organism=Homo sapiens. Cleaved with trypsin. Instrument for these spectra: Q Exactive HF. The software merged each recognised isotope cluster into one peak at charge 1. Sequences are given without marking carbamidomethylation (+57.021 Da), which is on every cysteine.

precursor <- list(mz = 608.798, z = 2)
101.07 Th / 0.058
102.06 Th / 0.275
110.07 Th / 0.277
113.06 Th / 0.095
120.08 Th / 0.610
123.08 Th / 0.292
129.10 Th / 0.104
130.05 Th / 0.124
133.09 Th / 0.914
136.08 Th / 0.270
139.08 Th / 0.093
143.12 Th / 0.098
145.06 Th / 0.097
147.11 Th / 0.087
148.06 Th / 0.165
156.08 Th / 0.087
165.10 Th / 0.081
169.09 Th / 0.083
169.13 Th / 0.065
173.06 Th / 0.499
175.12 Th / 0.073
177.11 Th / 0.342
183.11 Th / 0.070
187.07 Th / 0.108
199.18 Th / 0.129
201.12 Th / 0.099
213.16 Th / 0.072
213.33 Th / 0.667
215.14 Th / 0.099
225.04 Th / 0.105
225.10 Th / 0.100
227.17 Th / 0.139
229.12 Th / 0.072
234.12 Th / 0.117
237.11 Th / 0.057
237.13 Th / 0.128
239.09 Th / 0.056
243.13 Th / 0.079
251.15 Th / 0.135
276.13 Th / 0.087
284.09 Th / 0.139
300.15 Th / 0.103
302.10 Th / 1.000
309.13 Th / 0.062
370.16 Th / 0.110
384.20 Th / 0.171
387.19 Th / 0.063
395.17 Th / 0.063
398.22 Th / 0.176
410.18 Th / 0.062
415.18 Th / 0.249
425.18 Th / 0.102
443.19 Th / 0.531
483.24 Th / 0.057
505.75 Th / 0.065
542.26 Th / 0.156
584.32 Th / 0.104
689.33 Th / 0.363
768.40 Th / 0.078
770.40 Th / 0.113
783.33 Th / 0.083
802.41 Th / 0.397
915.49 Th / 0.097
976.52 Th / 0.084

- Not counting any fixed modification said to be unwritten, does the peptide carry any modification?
  No, there is none to report.

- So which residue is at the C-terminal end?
  The residue is glutamate (E).

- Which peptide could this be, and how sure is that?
  DGELLFVHSAE
Confidence: high, 99%

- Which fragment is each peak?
  - 148.06: y1
- 443.19: y4
- 542.26: y5
- 689.33: y6
- 802.41: y7
- 915.49: y8
- 173.06: b2
- 302.10: b3
- 415.18: b4
- 130.05: y1-H2O
- 425.18: y4-H2O
- 284.09: b3-H2O
- 145.06: a2
- 387.19: a4
- 187.07: int. GE
- 199.18: int. LL-CO
- 215.14: int. EL-CO
- 225.10: int. HS
- 227.17: int. LL
- 237.13: int. VH
- 243.13: int. EL
- 300.15: int. GEL
- 384.20: int. FVH
- 102.06: E immonium
- 110.07: H immonium
- 120.08: F immonium

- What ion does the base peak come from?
  The signal at m/z 302.10 corresponds to b3, namely the first 3 residues (DGE), charge 1+.

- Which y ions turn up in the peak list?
  y1, y4, y5, y6, y7 and y8.

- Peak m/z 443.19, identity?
  Ion y4 is the peak at m/z 443.19: the last 4 residues (HSAE), charge 1+.

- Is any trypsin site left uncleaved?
  Missed sites: 0.